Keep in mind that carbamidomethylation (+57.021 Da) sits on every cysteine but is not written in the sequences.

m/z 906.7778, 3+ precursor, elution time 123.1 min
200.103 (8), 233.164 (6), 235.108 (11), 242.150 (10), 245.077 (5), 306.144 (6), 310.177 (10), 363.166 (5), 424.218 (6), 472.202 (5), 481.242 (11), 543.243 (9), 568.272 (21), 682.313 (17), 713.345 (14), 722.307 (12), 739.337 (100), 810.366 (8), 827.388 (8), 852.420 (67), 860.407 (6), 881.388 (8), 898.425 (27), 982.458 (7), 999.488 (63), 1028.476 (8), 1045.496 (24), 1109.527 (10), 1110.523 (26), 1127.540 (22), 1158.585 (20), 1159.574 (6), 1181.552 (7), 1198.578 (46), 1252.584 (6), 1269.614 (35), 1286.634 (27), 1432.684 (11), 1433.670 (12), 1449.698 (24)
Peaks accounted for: 310.177 -> y2, 424.218 -> y3, 481.242 -> y4, 568.272 -> y5, 682.313 -> y6, 739.337 -> y7, 852.420 -> y8, 999.488 -> y9, 1127.540 -> y10, 1198.578 -> y11, 1269.614 -> y12, 1432.684 -> y13, 472.202 -> b5, 543.243 -> b6, 713.345 -> b8, 827.388 -> b9, 898.425 -> b10, 1045.496 -> b11, 1158.585 -> b12, 1286.634 -> b13, 1449.698 -> b14, 722.307 -> y7-NH3, 982.458 -> y9-NH3, 1109.527 -> y10-H2O, 1110.523 -> y10-NH3, 1181.552 -> y11-NH3, 1252.584 -> y12-NH3, 810.366 -> b9-NH3, 881.388 -> b10-NH3, 1028.476 -> b11-NH3, 200.103 -> int. AQ, 235.108 -> int. YA, 242.150 -> int. LQ, 245.077 -> int. DE, 306.144 -> int. YAA, 363.166 -> int. QYA
Leading candidate: AGVDEAGLNAFLQYAAQFLGNSGNYK [0.99]
Modifications: none | Calculated monoisotopic mass: 2717.3085 Da | Mass error: +1.1 ppm | Intensity explained: 96% | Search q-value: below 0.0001 | Protein match: Dipeptidyl peptidase 3 (SMACR_04358, A0A8S9A2N1) | Protein positions: 148-173 | Observed mass: 2717.312 Da | Stretches of unproven order: A1-E5, G7-L8, Y25-K26

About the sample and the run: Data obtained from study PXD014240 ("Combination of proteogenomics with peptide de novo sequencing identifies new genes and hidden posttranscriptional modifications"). Sample organism: Sordaria macrospora. Sample details: strain: R19027 (wild type); genotype: wild type; genome: PRJNA391581; material: mycelium; time: 7 days; medium: BMM liquid medium; method: trypsin digestion, pH 8. The proteins were cleaved with trypsin.